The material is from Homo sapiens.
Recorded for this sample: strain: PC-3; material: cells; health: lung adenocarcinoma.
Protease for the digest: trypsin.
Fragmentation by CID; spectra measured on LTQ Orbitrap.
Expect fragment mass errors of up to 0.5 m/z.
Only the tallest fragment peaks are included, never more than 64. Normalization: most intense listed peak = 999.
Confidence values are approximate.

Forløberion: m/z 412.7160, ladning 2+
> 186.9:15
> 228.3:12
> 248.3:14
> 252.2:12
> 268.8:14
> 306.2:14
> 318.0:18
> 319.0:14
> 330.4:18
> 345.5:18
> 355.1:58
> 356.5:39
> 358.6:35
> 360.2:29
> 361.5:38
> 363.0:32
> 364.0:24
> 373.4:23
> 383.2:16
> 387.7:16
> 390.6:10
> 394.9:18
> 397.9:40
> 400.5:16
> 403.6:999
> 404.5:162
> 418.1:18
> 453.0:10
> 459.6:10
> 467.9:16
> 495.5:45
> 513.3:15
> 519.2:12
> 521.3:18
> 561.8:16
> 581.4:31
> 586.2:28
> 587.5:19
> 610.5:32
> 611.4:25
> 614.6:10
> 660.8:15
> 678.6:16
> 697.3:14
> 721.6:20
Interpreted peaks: {"y3+ +NPK": 358.6, "y4+ +H": 495.5, "y5+ +D": 610.5, "y6++ +T": 356.5, "b5+": 581.4, "prec-H2O++": 403.6}
Interpretation: LTDHNPK 95%
PTMs: none
Formula: C35H57N11O12
Monoisotopic mass: 823.4188 Da
Error: -1.7 ppm
Cleavages seen: 5 of 6
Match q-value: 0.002
Stretches of unproven order: P6-K7